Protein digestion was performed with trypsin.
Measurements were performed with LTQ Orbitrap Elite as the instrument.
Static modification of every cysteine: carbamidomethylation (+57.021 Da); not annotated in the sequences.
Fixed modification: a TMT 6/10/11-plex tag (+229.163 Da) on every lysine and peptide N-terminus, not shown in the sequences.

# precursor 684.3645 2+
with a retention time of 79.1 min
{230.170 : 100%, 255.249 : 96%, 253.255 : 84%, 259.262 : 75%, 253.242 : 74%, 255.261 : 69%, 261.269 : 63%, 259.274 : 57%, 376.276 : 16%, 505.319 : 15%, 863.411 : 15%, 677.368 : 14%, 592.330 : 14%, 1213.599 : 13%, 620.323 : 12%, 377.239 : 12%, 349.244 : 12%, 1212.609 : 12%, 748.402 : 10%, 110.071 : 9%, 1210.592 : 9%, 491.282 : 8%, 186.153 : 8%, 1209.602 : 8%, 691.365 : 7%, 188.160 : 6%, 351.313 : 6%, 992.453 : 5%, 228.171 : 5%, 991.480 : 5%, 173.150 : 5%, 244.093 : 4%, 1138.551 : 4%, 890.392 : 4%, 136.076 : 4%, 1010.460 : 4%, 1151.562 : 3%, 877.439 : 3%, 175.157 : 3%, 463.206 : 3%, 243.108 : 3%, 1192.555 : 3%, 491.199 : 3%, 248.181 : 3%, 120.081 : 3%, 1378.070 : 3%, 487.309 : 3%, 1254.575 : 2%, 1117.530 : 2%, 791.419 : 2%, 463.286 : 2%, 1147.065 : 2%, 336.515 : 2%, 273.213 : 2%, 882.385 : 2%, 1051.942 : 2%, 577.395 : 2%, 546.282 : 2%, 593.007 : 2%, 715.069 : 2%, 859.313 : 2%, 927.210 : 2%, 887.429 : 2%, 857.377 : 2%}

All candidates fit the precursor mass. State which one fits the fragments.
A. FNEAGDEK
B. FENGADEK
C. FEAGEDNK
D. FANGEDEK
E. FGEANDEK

A
The counts of b and y ions that match are 12 for A, 8 for B, 5 for C, 6 for D and 6 for E.

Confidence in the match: almost certain, 99%
Matched peaks: 120.081 -> imm(F), 230.170 -> intact tag, 349.244 -> a(1), 376.276 -> y(1), 377.239 -> b(1), 463.286 -> a(2), 487.309 -> y(2)-H2O, 491.282 -> b(2), 505.319 -> y(2), 592.330 -> a(3), 620.323 -> b(3), 677.368 -> y(4), 691.365 -> b(4), 748.402 -> y(5), 863.411 -> b(6), 877.439 -> y(6), 991.480 -> y(7), 992.453 -> b(7)